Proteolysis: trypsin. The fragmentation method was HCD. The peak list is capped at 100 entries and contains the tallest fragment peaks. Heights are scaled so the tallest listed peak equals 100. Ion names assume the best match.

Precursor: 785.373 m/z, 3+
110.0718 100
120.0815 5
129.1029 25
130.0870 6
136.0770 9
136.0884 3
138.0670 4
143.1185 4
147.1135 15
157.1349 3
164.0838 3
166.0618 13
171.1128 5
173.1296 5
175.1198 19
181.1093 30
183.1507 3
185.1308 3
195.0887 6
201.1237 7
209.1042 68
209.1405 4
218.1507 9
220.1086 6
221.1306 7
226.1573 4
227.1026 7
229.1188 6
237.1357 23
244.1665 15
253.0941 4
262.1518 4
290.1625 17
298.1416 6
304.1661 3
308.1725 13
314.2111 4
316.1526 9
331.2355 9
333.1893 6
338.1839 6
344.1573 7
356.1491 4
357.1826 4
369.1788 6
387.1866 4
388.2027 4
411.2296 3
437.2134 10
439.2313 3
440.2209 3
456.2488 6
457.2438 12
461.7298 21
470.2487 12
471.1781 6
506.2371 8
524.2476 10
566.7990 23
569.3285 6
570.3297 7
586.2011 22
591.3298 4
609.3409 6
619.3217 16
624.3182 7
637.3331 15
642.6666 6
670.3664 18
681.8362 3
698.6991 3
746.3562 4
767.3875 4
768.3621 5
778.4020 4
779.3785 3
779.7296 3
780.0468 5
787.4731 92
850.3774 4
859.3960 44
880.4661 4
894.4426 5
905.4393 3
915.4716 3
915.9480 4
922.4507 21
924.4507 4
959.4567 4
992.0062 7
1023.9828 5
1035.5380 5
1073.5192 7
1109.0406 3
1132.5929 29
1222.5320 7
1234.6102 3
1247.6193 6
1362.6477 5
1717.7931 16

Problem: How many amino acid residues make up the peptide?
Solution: 21 residues long.

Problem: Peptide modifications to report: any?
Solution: Nope.

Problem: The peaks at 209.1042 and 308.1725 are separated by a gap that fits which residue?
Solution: A difference of 99.0683 is observed; it matches valine (V), residue mass 99.0684.

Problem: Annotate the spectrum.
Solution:
m/z 175.12: y1+ +R
m/z 262.15: y2+ +S
m/z 333.19: y3+ +A
m/z 470.25: y4+ +H
m/z 670.37: y6+ +TV
m/z 922.45: y8+ +HD
m/z 461.73: y8++
m/z 1035.54: y9+ +L
m/z 1132.59: y10+ +P
m/z 566.80: y10++
m/z 1247.62: y11+ +D
m/z 624.32: y11++
m/z 1362.65: y12+ +D
m/z 746.36: y13++ +E
m/z 1717.79: y15+ +PE
m/z 859.40: y15++
m/z 915.95: y16++ +I
m/z 959.46: y17++ +S
m/z 1023.98: y18++ +E
m/z 1073.52: y19++ +V
m/z 1109.04: y20++ +A
m/z 209.10: b2+ +HA
m/z 308.17: b3+ +V
m/z 437.21: b4+ +E
m/z 524.25: b5+ +S
m/z 637.33: b6+ +I
m/z 1222.53: b11+
m/z 767.39: y7-H2O+
m/z 768.36: y7-NH3+
m/z 290.16: b3-H2O+
m/z 506.24: b5-H2O+
m/z 619.32: b6-H2O+
m/z 181.11: a2+
m/z 609.34: a6+
m/z 779.38: precursor-H2O+++
m/z 143.12: AV-CO internal
m/z 171.11: AV internal
m/z 173.13: SI-CO internal
m/z 201.12: SI internal
m/z 209.14: VH-CO internal
m/z 227.10: PE internal
m/z 229.12: VE internal
m/z 237.14: VH internal
m/z 253.09: HD internal
m/z 298.14: VES-H2O internal
m/z 316.15: VES internal
m/z 338.18: TVH internal
m/z 356.15: PEE internal
m/z 387.19: AVES internal
m/z 471.18: PEED internal
m/z 586.20: PEEDD internal
m/z 110.07: immonium H

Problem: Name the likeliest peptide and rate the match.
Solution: HAVESIPEEDDPLHDTVHASR (99%)

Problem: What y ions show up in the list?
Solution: y1, y2, y3, y4, y6, y8, y9, y10, y11, y12, y13, y15, y16, y17, y18, y19 and y20.

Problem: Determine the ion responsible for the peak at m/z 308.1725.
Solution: The peak at m/z 308.1725 is the ion b3+, which here means the first 3 residues (HAV), charge 1+.

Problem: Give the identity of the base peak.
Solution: The peak at m/z 110.0718 belongs to immonium H, i.e. the immonium ion of histidine.